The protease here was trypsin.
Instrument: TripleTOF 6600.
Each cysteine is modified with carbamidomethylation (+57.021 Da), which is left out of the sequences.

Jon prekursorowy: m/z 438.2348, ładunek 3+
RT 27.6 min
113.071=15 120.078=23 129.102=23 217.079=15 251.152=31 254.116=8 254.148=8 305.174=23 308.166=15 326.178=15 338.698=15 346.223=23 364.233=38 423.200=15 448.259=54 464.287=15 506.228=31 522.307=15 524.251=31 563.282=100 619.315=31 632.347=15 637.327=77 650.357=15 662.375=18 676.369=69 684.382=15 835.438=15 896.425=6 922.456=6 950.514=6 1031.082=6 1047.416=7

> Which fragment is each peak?
448.259 -> y4, 563.282 -> y5, 676.369 -> y6, 308.166 -> b3, 423.200 -> b4, 524.251 -> b5, 637.327 -> b6, 922.456 -> b9, 129.102 -> y1-H2O, 506.228 -> b5-H2O, 619.315 -> b6-H2O, 217.079 -> int(DT)

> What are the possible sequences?
LGHDTIIDGMLK
Posterior probability: 99%

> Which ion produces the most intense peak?
At m/z 563.282 the ion is y5, which denotes the last 5 residues (DGMLK), charge 1+.

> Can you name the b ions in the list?
b3, b4, b5, b6 and b9.

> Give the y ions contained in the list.
y4, y5 and y6.

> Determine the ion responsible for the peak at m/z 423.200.
The peak at m/z 423.200 is the ion b4, which here means the first 4 residues (LGHD), charge 1+.